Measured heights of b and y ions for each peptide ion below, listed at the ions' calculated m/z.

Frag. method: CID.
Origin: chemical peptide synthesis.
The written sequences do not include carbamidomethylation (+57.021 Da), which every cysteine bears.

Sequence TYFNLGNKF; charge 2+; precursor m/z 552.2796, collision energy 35
166.086	7	y1
265.118	33	b2
294.181	7	y2
408.224	5	y3
412.187	10	b3
420.224	6	y7^2+
465.246	30	y4
469.740	10	b8^2+
501.756	3	y8^2+
526.230	8	b4
578.330	10	y5
639.314	18	b5
692.373	22	y6
696.335	2	b6
810.378	5	b7
839.441	100	y7
938.473	23	b8

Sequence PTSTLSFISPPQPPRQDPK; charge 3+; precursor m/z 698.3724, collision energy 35
244.166	27	y2
387.187	2	b4
419.233	3	y7^2+
483.262	2	y8^2+
487.251	2	y4
500.271	7	b5
531.788	2	y9^2+
580.315	36	y10^2+
587.304	5	b6
623.831	33	y11^2+
643.352	2	y5
680.373	37	y12^2+
734.372	5	b7
753.907	17	y13^2+
797.423	50	y14^2+
803.933	2	b15^2+
837.458	4	y7
847.456	10	b8
853.965	8	y15^2+
867.962	1	b16^2+
904.489	5	y16^2+
925.476	100	b17^2+
934.488	14	b9
948.005	22	y17^2+
974.002	1	b18^2+
998.529	6	y18^2+
1062.569	1	y9
1159.622	1	y10
1256.652	7	b12

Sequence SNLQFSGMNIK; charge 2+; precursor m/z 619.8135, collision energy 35
202.082	18	b2
260.197	4	y2
315.166	23	b3
374.240	17	y3
443.225	20	b4
462.734	3	y8^2+
505.280	7	y4
519.276	26	y9^2+
562.302	33	y5
576.298	3	y10^2+
590.293	23	b5
649.334	57	y6
677.325	11	b6
734.347	2	b7
796.402	100	y7
865.387	9	b8
924.461	62	y8
979.430	5	b9
1037.545	22	y9
1092.514	15	b10

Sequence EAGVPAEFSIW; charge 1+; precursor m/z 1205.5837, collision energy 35
654.309	11	b7
681.324	4	y5
801.378	26	b8
849.414	100	y7
888.410	16	b9
948.483	4	y8
1001.494	81	b10
1005.504	7	y9

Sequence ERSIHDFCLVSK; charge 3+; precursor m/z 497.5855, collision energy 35
147.113	2	y1
234.145	24	y2
303.668	11	y5^2+
312.167	60	b5^2+
333.213	13	y3
369.680	100	b6^2+
373.183	7	b3
377.202	2	y6^2+
434.715	7	y7^2+
443.214	31	b7^2+
446.297	11	y4
486.267	60	b4
503.245	7	y8^2+
523.230	56	b8^2+
579.772	84	b9^2+
603.303	7	y10^2+
606.328	44	y5
623.326	18	b5
629.306	58	b10^2+
672.822	29	b11^2+
738.353	9	b6
753.396	51	y6
868.423	69	y7
885.421	4	b7

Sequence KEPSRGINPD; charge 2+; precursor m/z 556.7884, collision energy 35
231.098	17	y2
258.145	5	b2
328.180	2	b6^2+
345.140	4	y3
355.198	2	b3
384.722	4	b7^2+
428.220	11	y8^2+
442.230	9	b4
458.225	3	y4
490.270	10	b9^2+
492.741	8	y9^2+
515.246	3	y5
598.331	7	b5
655.352	2	b6
671.347	4	y6
758.379	3	y7
768.436	10	b7
855.432	100	y8
882.479	24	b8
984.474	21	y9

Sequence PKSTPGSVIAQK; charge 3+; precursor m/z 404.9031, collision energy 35
147.113	4	y1
226.155	4	b2
230.150	13	y4^2+
256.147	4	b5^2+
275.171	5	y2
279.684	11	y5^2+
284.658	3	b6^2+
313.187	2	b3
323.200	4	y6^2+
328.174	11	b7^2+
346.208	59	y3
377.708	45	b8^2+
400.237	2	y8^2+
414.235	6	b4
434.250	15	b9^2+
459.293	100	y4
469.769	3	b10^2+
533.798	4	b11^2+
558.361	21	y5
568.309	7	b6
645.393	8	y6
655.341	11	b7
702.414	8	y7
754.409	12	b8

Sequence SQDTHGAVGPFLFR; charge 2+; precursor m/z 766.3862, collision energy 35
322.187	5	y2
331.125	4	b3
349.149	1	b7^2+
432.173	3	b4
435.271	3	y3
482.274	2	y9^2+
550.804	37	y10^2+
569.231	16	b5
582.340	3	y4
601.327	22	y11^2+
626.253	10	b6
658.841	18	y12^2+
679.393	25	y5
697.290	28	b7
722.870	5	y13^2+
736.414	100	y6
796.358	41	b8
835.482	43	y7
853.380	12	b9
906.520	22	y8
963.541	98	y9
1097.501	4	b11
1100.600	23	y10
1201.648	5	y11
1210.585	6	b12
1316.675	8	y12
1357.654	7	b13

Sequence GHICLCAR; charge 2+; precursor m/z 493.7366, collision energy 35
175.119	4	y1
195.088	57	b2
246.156	2	y2
291.147	1	b5^2+
308.172	34	b3
396.696	2	y6^2+
406.187	12	y3
465.226	16	y7^2+
468.202	8	b4
519.271	15	y4
581.286	7	b5
679.301	96	y5
741.317	3	b6
792.385	100	y6
812.354	3	b7

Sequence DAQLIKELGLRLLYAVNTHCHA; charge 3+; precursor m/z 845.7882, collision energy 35
313.129	2	y5^2+
315.130	16	b3
370.151	2	y6^2+
387.145	8	y3
399.721	3	b7^2+
419.685	3	y7^2+
428.214	20	b4
455.203	2	y8^2+
456.263	2	b8^2+
484.774	2	b9^2+
524.203	7	y4
536.735	2	y9^2+
541.298	10	b5
593.277	2	y10^2+
619.367	12	b11^2+
625.251	9	y5
649.819	4	y11^2+
669.393	8	b6
675.909	9	b12^2+
727.870	10	y12^2+
732.451	27	b13^2+
739.294	40	y6
784.412	28	y13^2+
798.436	13	b7
812.922	47	y14^2+
813.983	31	b14^2+
838.362	10	y7
849.501	2	b15^2+
869.464	30	y15^2+
899.035	15	b16^2+
909.400	18	y8
911.520	12	b8
933.986	40	y16^2+
956.057	9	b17^2+
968.541	3	b9
998.033	100	y17^2+
1006.581	12	b18^2+
1054.575	67	y18^2+
1072.463	21	y9
1075.110	13	b19^2+
1081.625	2	b10
1111.117	22	y19^2+
1155.125	40	b20^2+
1175.147	16	y20^2+
1185.547	4	y10
1223.655	3	b21^2+
1237.726	2	b11
1298.631	3	y11
1350.810	1	b12
1463.894	3	b13

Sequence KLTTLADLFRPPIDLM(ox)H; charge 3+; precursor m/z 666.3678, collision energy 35
242.186	5	b2
303.112	4	y2
343.234	2	b3
416.196	18	y3
419.710	2	y7^2+
497.761	2	y8^2+
531.223	5	y4
557.366	7	b5
571.295	13	y9^2+
580.345	25	b10^2+
627.837	29	y10^2+
628.403	44	b6
644.307	7	y5
685.350	9	y11^2+
720.869	31	y12^2+
733.940	4	b13^2+
743.430	24	b7
777.411	15	y13^2+
791.454	67	b14^2+
827.935	24	y14^2+
838.413	35	y7
847.996	22	b15^2+
856.514	5	b8
878.459	100	y15^2+
921.513	85	b16^2+
935.001	78	y16^2+
994.514	4	y8
1003.582	4	b9
1141.582	2	y9
1159.683	5	b10

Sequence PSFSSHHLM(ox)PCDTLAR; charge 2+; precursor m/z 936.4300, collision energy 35
460.288	56	y4
506.225	2	b5
520.735	2	b9^2+
569.261	5	b10^2+
575.315	8	y5
615.292	11	y10^2+
643.283	25	b6
649.276	11	b11^2+
683.821	7	y11^2+
727.337	5	y12^2+
757.314	3	b13^2+
770.853	13	y13^2+
780.342	28	b7
813.856	39	b14^2+
832.398	100	y7
844.388	18	y14^2+
849.374	5	b15^2+
887.904	11	y15^2+
893.426	51	b8
979.434	28	y8
1040.462	46	b9
1092.518	36	y9
1229.577	43	y10
1366.635	3	y11
1412.572	31	b12
1540.699	3	y13
1697.741	5	b15